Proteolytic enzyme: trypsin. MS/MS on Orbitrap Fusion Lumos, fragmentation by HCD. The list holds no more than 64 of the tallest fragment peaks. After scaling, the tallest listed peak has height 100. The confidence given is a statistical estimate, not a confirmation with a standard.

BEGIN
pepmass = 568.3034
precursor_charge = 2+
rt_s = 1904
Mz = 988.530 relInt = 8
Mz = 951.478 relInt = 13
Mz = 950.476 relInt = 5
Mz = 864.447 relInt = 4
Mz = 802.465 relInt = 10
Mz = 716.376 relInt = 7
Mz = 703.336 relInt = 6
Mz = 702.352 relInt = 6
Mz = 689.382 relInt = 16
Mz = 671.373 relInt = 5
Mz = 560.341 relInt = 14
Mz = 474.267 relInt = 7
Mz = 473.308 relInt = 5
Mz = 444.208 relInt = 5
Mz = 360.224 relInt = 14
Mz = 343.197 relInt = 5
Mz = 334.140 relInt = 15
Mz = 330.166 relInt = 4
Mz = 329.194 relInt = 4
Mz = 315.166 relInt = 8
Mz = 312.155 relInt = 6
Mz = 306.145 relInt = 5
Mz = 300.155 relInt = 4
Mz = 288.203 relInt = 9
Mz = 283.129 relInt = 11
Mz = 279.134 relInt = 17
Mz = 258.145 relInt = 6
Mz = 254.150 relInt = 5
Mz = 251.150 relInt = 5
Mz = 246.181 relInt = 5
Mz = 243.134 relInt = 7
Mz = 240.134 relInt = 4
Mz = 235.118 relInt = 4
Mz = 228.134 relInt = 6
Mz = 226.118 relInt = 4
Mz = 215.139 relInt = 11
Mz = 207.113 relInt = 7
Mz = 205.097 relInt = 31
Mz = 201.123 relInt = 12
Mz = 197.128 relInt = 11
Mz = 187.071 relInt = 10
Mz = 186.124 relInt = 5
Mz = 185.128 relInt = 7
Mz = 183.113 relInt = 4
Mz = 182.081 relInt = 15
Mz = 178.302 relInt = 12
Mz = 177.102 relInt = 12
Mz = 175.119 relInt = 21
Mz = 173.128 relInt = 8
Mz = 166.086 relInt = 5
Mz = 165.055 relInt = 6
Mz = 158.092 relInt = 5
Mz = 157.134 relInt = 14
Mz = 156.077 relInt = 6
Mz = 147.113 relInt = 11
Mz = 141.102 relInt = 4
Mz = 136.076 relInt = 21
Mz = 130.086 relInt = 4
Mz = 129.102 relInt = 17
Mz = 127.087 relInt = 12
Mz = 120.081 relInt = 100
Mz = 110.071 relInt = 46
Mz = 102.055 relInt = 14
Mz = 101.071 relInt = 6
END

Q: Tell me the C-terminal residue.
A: Lysine, symbol K.

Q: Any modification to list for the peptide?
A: No modification to report.

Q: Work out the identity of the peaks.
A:
120.08 → immonium F
205.10 → b2
129.10 → y1-H2O
689.38 → y6
334.14 → b3
360.22 → y3
560.34 → y5
102.06 → immonium E
177.10 → a2
147.11 → y1
802.47 → y7
315.17 → int(SIN)
988.53 → y9
312.16 → int(IES-H2O)
671.37 → y6-H2O
473.31 → y4
343.20 → y3-NH3
246.18 → y2
444.21 → int(ESIN)
306.15 → a3
130.09 → y1-NH3
300.16 → int(GEI)
330.17 → int(IES)

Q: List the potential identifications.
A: FGEIESINVK (99%)